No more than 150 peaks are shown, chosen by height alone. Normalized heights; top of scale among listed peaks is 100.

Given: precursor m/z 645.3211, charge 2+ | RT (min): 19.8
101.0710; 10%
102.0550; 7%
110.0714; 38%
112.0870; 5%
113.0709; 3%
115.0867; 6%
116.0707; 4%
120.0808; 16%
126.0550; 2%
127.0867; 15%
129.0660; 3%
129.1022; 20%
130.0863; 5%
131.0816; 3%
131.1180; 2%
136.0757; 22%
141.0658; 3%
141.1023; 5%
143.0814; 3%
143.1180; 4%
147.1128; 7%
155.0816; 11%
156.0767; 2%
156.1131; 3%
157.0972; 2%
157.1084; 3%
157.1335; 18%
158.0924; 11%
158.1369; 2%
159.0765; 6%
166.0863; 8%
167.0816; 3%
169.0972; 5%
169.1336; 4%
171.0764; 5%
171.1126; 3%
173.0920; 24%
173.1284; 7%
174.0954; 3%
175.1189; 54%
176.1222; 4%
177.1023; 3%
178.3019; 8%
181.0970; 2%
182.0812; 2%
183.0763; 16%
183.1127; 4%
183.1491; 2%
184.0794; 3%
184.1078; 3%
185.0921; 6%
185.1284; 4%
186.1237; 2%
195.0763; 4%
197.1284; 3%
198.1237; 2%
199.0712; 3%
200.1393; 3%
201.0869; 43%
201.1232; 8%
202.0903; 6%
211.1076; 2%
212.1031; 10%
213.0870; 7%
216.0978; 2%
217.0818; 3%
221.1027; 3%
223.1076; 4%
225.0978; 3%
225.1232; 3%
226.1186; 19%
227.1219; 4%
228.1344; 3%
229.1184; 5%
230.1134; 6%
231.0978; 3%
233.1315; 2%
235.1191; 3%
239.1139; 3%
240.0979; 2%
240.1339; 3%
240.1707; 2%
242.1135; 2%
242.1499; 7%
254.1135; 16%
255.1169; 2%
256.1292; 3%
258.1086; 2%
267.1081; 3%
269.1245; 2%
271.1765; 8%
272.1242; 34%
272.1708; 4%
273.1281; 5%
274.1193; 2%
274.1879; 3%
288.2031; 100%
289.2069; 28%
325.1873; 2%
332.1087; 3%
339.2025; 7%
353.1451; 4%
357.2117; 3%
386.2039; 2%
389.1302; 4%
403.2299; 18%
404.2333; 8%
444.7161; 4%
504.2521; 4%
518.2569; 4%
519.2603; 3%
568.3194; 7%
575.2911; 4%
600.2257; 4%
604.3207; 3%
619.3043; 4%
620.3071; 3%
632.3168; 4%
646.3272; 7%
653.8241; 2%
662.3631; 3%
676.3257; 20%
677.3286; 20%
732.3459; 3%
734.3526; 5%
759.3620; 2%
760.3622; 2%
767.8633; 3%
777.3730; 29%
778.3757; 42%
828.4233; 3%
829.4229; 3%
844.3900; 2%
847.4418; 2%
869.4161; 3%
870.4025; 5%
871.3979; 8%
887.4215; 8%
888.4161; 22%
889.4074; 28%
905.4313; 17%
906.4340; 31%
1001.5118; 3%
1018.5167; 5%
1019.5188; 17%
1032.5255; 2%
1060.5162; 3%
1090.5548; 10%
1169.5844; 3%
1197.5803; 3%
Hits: {"EAAIQTGTDDLR": 0.99}
Mods: none
Chemical formula: C52H88N16O22
Error: +1.3 ppm
Backbone bonds with an ion: 10 of 11
Protein: G-protein-signaling modulator 2 (O3P69_018260, A0AAW0TLV3)
Species: Scylla paramamosain
Measured neutral mass: 1288.628 Da
Peptide ends: one end was not made by the enzyme
Order taken from the database: E1-A2
Ions assigned: immonium Q (101.0710) | a1 (102.0550) | immonium R-NH3 (112.0870) | internal-AA-CO (115.0867) | internal-TG-CO (131.0816) | internal-TG-H2O (141.0658) | internal-AA (143.0814) | y1-H2O (157.1084) | internal-AI-CO (157.1335) | y1-NH3 (158.0924) | internal-AI-CO isotope (158.1369) | internal-TG (159.0765) | a2 (173.0920) | a2 isotope (174.0954) | y1 (175.1189) | y1 isotope (176.1222) | b2-H2O (183.0763) | b2-H2O isotope (184.0794) | internal-AI (185.1284) | internal-TD-H2O (199.0712) | b2 (201.0869) | internal-DL-CO (201.1232) | b2 isotope (202.0903) | internal-QT-H2O (212.1031) | internal-TD (217.0818) | internal-DL (229.1184) | internal-QT (230.1134) | internal-IQ (242.1499) | b3-H2O (254.1135) | b3-H2O isotope (255.1169) | y2-NH3 (271.1765) | b3 (272.1242) | b3 isotope (273.1281) | y2 (288.2031) | y2 isotope (289.2069) | internal-TDD (332.1087) | y3-NH3 (386.2039) | internal-GTDD (389.1302) | y3 (403.2299) | y3 isotope (404.2333) | y4 (518.2569) | y4 isotope (519.2603) | y5 (619.3043) | y5 isotope (620.3071) | y6 (676.3257) | y7-H2O (759.3620) | y7-H2O isotope (760.3622) | y7 (777.3730) | y8 (905.4313) | y9 (1018.5167)

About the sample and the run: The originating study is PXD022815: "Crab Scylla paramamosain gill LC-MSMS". Origin (species): Scylla paramamosain. Proteins were cut into peptides with trypsin. Run on Orbitrap Fusion Lumos, fragmented with HCD.